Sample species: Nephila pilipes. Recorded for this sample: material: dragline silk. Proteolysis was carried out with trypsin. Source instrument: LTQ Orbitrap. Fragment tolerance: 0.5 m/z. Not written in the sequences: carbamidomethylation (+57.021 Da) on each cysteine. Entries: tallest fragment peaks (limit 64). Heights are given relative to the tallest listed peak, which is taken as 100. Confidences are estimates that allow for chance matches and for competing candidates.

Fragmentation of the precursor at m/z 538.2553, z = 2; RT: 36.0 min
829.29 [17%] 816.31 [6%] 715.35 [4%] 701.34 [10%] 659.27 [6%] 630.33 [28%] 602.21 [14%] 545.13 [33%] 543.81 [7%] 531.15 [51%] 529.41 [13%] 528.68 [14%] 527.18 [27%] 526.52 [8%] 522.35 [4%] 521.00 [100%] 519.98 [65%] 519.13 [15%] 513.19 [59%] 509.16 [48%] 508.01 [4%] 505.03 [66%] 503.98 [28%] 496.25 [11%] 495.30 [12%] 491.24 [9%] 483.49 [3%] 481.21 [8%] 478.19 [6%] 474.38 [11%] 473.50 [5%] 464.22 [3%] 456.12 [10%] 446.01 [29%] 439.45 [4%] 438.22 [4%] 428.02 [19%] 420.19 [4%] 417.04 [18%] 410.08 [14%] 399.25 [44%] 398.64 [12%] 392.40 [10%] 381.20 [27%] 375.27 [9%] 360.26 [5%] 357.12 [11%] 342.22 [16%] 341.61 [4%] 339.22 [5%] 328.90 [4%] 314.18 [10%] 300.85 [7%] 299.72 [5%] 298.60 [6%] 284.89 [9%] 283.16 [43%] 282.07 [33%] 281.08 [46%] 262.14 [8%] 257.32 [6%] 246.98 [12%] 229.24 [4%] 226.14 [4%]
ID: STADAVGGGLGGN (confident, 99%)
PTMs: none
Monoisotopic mass: 1074.4942 Da
Intensity explained: 26%
Cleavages seen: 7 of 12
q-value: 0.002
From protein: Uncharacterized protein (NPIL_72661, A0A8X6MMH5)
Protein positions: 726-738
Protein's organism: Nephila pilipes
Neutral mass: 1074.496 Da
Residues whose order the peaks leave open: S1-A3, G9-L10, G11-N13
Explained peaks: y7 531.15 | b6 545.13 | b5 446.01 | y8 630.33 | b6-H2O 527.18 | b5-H2O 428.02 | y5 417.04 | b10 829.29 | b7 602.21 | precursor-H2O 2+ 529.41 | y3 246.98 | b4-H2O 357.12 | y9 701.34 | b8 659.27 | y10 816.31